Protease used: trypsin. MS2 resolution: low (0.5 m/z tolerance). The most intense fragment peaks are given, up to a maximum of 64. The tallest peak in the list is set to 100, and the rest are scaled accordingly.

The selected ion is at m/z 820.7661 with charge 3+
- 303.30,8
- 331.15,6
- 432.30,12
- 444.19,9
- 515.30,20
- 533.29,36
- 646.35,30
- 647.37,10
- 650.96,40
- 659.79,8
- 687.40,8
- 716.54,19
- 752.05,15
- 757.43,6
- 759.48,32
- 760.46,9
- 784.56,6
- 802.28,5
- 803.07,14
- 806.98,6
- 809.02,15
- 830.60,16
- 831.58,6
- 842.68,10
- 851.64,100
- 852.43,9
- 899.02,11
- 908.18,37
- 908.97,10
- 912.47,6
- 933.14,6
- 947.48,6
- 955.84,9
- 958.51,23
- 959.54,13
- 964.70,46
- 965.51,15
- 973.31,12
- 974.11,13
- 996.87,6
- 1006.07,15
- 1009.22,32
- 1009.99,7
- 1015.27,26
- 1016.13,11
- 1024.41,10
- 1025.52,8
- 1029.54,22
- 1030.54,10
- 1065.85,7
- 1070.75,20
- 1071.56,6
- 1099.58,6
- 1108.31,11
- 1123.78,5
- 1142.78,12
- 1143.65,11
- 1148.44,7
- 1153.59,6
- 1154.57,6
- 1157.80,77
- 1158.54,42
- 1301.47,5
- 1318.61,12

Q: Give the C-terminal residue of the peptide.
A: That is lysine (K).

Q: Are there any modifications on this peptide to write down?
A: No, none.

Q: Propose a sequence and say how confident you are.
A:
  TNDIAGDGTTTATVLAQALITEGVK | 99%

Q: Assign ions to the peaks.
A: 303.30 y3, 331.15 b3, 432.30 y4, 444.19 b4, 533.29 y5, 646.35 y6, 647.37 y6 isotope, 650.96 b14-H2O^2+, 659.79 b14^2+, 687.40 b7, 716.54 b15^2+, 752.05 b16^2+, 759.48 y7, 760.46 y7 isotope, 806.98 b17-H2O^2+, 830.60 y8, 831.58 y8 isotope, 842.68 b18-H2O^2+, 851.64 b18^2+, 899.02 b19-H2O^2+, 908.18 b19^2+, 958.51 y9, 959.54 y9 isotope, 964.70 b20^2+, 1006.07 b21-H2O^2+, 1009.22 y21^2+, 1015.27 b21^2+, 1029.54 y10, 1030.54 y10 isotope, 1065.85 y22^2+, 1070.75 b22-H2O^2+, 1108.31 b23^2+, 1142.78 y11, 1157.80 b24^2+, 1318.61 b14